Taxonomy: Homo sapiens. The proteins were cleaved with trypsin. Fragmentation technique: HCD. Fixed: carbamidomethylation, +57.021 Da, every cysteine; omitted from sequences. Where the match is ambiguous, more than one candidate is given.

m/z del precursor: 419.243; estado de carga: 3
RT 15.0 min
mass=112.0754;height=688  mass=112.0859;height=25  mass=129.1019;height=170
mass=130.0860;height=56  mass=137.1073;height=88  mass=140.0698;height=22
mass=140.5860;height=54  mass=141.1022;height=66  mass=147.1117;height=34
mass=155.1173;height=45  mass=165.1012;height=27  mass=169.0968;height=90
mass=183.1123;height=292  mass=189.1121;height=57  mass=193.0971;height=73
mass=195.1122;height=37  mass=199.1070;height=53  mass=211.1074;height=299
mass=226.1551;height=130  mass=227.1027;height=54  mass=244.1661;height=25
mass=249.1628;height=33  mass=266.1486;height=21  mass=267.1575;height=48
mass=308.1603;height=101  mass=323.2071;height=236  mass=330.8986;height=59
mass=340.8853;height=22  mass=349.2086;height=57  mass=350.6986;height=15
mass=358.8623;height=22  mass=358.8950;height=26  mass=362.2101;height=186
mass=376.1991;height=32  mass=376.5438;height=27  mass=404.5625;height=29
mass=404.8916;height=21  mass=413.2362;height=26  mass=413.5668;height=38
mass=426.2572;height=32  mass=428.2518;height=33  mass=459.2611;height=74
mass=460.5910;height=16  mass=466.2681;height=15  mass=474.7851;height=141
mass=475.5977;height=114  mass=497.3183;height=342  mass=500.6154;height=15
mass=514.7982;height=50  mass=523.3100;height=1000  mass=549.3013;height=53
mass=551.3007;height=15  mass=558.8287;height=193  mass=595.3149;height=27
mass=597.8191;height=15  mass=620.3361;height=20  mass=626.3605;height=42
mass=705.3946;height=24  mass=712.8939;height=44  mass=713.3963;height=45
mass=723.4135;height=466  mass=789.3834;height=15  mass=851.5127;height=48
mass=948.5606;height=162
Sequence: (ac)-PAPPKPEPRPK
ID confidence: 0.99
PTMs: acetylation on the N-terminus | Calculated mass: 1254.7085 Da | Share of listed intensity explained: 85% | Taxon: Homo sapiens | Stretches of unproven order: P8-R9
Fragment assignments: 112.0754 is a1, 112.0859 is Imm-R-NH3, 129.1019 is y1-H2O, 130.0860 is y1-NH3, 140.0698 is b1, 141.1022 is int(AP-CO), 147.1117 is y1, 169.0968 is int(AP), 183.1123 is a2, 193.0971 is b2-H2O, 195.1122 is int(PP), 199.1070 is int(PE-CO), 211.1074 is b2, 226.1551 is y2-H2O, 227.1027 is int(PE), 244.1661 is y2, 249.1628 is y4^2, 266.1486 is int(APP), 267.1575 is b5^2, 308.1603 is b3, 323.2071 is int(PPK), 349.2086 is y9^3, 362.2101 is y6^2, 413.2362 is precursor-H2O^3, 413.5668 is precursor-NH3^3, 426.2572 is y7^2, 466.2681 is y8-NH3^2, 474.7851 is y8^2, 497.3183 is y4, 514.7982 is y9-NH3^2, 523.3100 is y9^2, 549.3013 is int(PPKPE), 558.8287 is y10^2, 626.3605 is y5, 723.4135 is y6, 851.5127 is y7, 948.5606 is y8